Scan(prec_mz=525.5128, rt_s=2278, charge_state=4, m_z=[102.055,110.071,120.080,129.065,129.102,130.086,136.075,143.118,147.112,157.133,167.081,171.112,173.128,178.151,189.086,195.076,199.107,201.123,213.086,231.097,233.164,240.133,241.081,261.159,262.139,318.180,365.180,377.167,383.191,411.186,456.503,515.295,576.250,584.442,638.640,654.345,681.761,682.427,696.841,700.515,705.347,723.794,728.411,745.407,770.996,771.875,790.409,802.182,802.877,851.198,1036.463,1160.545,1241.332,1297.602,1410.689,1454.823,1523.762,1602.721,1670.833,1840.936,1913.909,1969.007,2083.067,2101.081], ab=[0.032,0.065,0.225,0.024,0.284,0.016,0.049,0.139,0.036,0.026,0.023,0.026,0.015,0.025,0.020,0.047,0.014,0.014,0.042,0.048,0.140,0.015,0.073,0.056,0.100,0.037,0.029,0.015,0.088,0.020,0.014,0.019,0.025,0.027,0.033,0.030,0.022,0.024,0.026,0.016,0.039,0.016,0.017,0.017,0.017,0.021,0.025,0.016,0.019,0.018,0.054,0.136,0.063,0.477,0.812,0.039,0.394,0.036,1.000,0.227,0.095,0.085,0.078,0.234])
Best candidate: EEGIFILHGNRGVYHDDK, confident
Formula: C93H139N27O29; Theoretical neutral mass: 2098.0232 Da; Precursor error: -0.5 ppm; Backbone bonds with an ion: 9 of 17; Observed mass: 2098.022 Da
Ion assignments:
a1 102.055
Imm-H 110.071
Imm-F 120.080
y1-H2O 129.102
y1-NH3 130.086
Imm-Y 136.075
internal-GI-CO 143.118
y1 147.112
internal-GI 171.112
y3++ 189.086
a2 231.097
internal-IF-CO 233.164
b2-H2O 241.081
internal-IF 261.159
y2 262.139
internal-GIF 318.180
y3 377.167
b4-H2O 411.186
y12-H2O++ 696.841
y10 1160.545
y11 1297.602
y12 1410.689
y13 1523.762
y14 1670.833
y16 1840.936

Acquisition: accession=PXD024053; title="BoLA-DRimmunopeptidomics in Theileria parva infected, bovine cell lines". The sample was sourced from Bos taurus. No protease digestion was performed before the peptides were measured.